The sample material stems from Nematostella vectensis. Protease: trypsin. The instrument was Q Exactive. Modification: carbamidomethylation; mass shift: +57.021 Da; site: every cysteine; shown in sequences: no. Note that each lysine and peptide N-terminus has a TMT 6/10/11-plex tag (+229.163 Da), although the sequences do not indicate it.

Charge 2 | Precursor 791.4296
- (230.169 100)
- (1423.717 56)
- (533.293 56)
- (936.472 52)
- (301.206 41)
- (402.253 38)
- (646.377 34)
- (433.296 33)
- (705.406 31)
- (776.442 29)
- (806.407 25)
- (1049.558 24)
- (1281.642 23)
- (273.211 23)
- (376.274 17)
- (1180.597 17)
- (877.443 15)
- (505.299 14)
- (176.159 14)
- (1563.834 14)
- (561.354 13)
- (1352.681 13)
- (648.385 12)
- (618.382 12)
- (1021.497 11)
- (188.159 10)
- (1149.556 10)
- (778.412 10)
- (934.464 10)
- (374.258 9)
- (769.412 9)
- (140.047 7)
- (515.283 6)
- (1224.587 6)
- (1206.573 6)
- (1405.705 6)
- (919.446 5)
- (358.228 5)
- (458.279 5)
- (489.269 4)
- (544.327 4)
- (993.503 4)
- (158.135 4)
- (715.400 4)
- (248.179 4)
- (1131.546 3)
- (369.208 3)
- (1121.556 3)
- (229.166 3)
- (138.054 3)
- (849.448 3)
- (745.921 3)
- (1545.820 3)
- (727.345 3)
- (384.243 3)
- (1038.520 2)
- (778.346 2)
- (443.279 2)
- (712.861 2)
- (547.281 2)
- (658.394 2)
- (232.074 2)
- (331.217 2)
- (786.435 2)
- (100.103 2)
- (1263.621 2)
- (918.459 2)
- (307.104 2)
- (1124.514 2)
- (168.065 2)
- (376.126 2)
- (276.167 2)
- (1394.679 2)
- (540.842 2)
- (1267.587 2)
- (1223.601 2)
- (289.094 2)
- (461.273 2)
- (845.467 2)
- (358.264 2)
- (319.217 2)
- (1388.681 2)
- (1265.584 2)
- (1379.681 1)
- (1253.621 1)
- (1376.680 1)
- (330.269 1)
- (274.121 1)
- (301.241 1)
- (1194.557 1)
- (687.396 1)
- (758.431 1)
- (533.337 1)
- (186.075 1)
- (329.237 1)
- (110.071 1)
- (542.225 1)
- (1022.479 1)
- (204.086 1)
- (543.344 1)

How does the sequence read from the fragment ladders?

The precursor appears at m/z 791.4296 with charge 2+; its neutral mass is 1580.845 Da.

For the y series, read from the C-terminus and start from water plus a proton (19.018):
y1 376.274: +357.256 = K(+229.16)
y2 433.296: +57.022 = G
y3 561.354: +128.058 = Q
y4 648.385: +87.031 = S
y5 705.406: +57.021 = G
y6 776.442: +71.036 = A
y7 936.472: +160.030 = C(+57.02)
y8 1049.558: +113.086 = L/I
y9 1180.597: +131.039 = M
y10 1281.642: +101.045 = T
Going from the last y ion to the whole peptide (MH+): 300.21 = A with the terminal +229.16

The b-ion series, read from the N-terminus, with a start of 1.007 (one proton):
b1 301.206: +300.199 = A with the terminal +229.16
b2 402.253: +101.047 = T
b3 533.293: +131.040 = M
b4 646.377: +113.084 = L/I
b5 806.407: +160.030 = C(+57.02)
b6 877.443: +71.036 = A
b7 934.464: +57.021 = G
b8 1021.497: +87.033 = S
b9 1149.556: +128.059 = Q
b10 1206.573: +57.017 = G
From: last b ion; to: whole peptide (MH+ - H2O); difference: 357.27 = K(+229.16)

Matched peptide: ATMICAGSQGK. Calculated mass: 1580.842 Da. The steps do not tell L from I, so the letters chosen there are not shown by the ladders.

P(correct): 99%
Fragment assignments:
m/z 230.169: intact tag
m/z 232.074: internal CA
m/z 273.211: a1
m/z 274.121: internal IC
m/z 289.094: internal CAG
m/z 301.206: b1
m/z 358.264: y1-H2O
m/z 374.258: a2
m/z 376.126: internal CAGS
m/z 376.274: y1
m/z 384.243: b2-H2O
m/z 402.253: b2
m/z 433.296: y2
m/z 505.299: a3
m/z 515.283: b3-H2O
m/z 533.293: b3
m/z 543.344: y3-H2O
m/z 544.327: y3-NH3
m/z 561.354: y3
m/z 618.382: a4
m/z 646.377: b4
m/z 648.385: y4
m/z 687.396: y5-H2O
m/z 705.406: y5
m/z 758.431: y6-H2O
m/z 776.442: y6
m/z 778.412: a5
m/z 806.407: b5
m/z 849.448: a6
m/z 877.443: b6
m/z 918.459: y7-H2O
m/z 919.446: y7-NH3
m/z 934.464: b7
m/z 936.472: y7
m/z 993.503: a8
m/z 1021.497: b8
m/z 1049.558: y8
m/z 1121.556: a9
m/z 1131.546: b9-H2O
m/z 1149.556: b9
m/z 1180.597: y9
m/z 1206.573: b10
m/z 1281.642: y10